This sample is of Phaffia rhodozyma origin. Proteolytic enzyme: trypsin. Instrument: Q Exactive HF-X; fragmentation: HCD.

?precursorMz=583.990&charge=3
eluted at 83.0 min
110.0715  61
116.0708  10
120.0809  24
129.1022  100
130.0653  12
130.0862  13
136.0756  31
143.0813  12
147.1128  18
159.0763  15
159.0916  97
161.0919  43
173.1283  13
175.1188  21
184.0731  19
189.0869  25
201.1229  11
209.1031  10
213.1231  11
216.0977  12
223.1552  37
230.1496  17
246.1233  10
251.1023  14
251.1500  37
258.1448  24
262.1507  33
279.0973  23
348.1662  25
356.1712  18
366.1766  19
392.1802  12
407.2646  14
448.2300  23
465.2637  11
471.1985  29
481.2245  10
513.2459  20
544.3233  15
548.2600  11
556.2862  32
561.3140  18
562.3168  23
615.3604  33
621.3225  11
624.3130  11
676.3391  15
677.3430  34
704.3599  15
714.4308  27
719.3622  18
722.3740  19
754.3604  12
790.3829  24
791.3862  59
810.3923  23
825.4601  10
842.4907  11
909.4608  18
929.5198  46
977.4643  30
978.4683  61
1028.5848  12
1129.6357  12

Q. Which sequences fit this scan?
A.
1) TKDYLTVSQVAHFLK [0.99]

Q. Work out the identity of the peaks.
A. 147.1128 y1 | 407.2646 y3 | 544.3233 y4 | 615.3604 y5 | 714.4308 y6 | 842.4907 y7 | 929.5198 y8 | 465.2637 y8++ | 1028.5848 y9 | 1129.6357 y10 | 230.1496 b2 | 621.3225 b5 | 722.3740 b6 | 129.1022 y1-H2O | 130.0862 y1-NH3 | 825.4601 y7-NH3 | 213.1231 b2-NH3 | 704.3599 b6-H2O | 356.1712 internal-AHF | 392.1802 internal-DYL | 110.0715 immonium H | 120.0809 immonium F | 136.0756 immonium Y
Probable co-eluting peptide: TSWNDLWSR [z=2] - 175.1188 y1 | 189.0869 b2 | 262.1507 y2 | 448.2300 y3 | 561.3140 y4 | 676.3391 y5 | 790.3829 y6